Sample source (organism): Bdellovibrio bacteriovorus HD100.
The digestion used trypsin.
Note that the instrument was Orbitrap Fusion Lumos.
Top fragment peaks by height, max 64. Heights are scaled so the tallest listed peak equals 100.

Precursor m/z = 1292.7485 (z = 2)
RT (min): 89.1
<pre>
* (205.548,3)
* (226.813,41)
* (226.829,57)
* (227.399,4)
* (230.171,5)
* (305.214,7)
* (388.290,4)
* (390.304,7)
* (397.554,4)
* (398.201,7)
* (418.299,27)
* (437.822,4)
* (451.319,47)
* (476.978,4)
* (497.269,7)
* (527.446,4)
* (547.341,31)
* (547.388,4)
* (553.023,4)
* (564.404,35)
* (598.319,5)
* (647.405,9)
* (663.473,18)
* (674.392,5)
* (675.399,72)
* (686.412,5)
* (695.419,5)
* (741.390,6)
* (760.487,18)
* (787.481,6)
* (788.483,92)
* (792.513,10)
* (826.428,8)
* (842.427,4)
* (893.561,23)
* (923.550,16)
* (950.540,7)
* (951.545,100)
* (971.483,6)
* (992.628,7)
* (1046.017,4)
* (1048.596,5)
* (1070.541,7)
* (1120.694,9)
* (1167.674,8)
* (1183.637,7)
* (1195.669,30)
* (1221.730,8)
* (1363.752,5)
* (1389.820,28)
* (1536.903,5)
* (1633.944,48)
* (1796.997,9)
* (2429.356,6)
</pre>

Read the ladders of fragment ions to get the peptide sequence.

Precursor m/z 1292.7485, charge 2+, neutral mass 2583.482 Da.

Here is the y series, read from the C-terminus and starting from water plus a proton (19.018):
y1 451.319: +432.301 = K(+304.21)
y2 564.404: +113.085 = L/I
y3 663.473: +99.069 = V
y4 792.513: +129.040 = E
y5 893.561: +101.048 = T
y6 992.628: +99.067 = V
y7 1120.694: +128.066 = Q
y8 1221.730: +101.036 = T
y10 1389.820: +168.090 = a gap that could be A + P
y11 1536.903: +147.083 = F
y12 1633.944: +97.041 = P
y13 1796.997: +163.053 = Y
Subtract the last y ion from the whole peptide (MH+): 787.49 = a stretch of undetermined residues

Reading from the N-terminal end, the b series starts at a proton (1.007):
b1 418.299: +417.292 = L/I with the terminal +304.21
b2 547.341: +129.042 = E
b3 675.399: +128.058 = Q
b4 788.483: +113.084 = L/I
b5 951.545: +163.062 = Y
b6 1048.596: +97.051 = P
b7 1195.669: +147.073 = F
b9 1363.752: +168.083 = a gap that could be A + P

Combined: [TMTpro]-LEQLYPF<gap 168.083>TQVTEVLK[TMTpro]. These steps give only the mass of each gap. L is written for L/I.

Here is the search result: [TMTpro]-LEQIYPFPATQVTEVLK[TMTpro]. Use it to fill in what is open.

Gap 168.083 -> PA (168.090)
Its calculated mass is 2583.481 Da, and the precursor gives 2583.482.

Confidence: 99%
Identified fragments: 951.55 (b_5+), 788.48 (b_4+), 675.40 (b_3+), 1633.94 (y_12+), 451.32 (y_1+), 564.40 (y_2+), 547.34 (b_2+), 1195.67 (b_7+), 1389.82 (y_10+), 418.30 (b_1+), 893.56 (y_5+), 663.47 (y_3+), 760.49 (a_4+), 923.55 (a_5+), 792.51 (y_4+), 647.41 (a_3+), 1797.00 (y_13+), 1120.69 (y_7+), 1167.67 (a_7+), 1221.73 (y_8+), 398.20 (internal PATQ), 390.30 (a_1+), 992.63 (y_6+), 305.21 (tag ion), 497.27 (internal PATQV), 686.41 (y_10-H2O++), 1048.60 (b_6+), 1363.75 (b_9+), 598.32 (internal PATQVT), 695.42 (y_10++), 1536.90 (y_11+)